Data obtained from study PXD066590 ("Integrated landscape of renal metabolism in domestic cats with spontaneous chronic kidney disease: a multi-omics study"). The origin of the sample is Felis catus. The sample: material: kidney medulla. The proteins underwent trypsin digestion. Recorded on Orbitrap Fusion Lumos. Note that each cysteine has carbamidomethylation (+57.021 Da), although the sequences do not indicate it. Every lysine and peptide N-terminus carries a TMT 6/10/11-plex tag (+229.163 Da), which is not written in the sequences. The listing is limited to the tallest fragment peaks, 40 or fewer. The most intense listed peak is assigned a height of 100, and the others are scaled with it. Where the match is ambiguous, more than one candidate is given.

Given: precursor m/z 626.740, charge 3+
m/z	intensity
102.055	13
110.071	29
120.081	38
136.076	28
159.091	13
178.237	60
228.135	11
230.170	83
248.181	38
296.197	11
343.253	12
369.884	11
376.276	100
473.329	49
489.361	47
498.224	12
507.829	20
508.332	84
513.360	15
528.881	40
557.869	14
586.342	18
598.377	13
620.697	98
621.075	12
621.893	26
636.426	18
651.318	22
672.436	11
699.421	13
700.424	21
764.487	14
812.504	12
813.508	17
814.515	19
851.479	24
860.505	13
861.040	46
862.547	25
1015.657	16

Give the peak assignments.
y1 +K 376.276, y2 +L 489.361, y3 +F 636.426, y4 +Q 764.487, b5 1015.657, b5++ 508.332, b6++ +V 557.869, b7++ +Q 621.893, imm F 120.081, tag ion 230.170

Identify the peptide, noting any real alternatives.
1. KLTVDVQFLK: 0.98

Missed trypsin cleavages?
1, namely after K1.

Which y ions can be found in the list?
y1, y2, y3 and y4.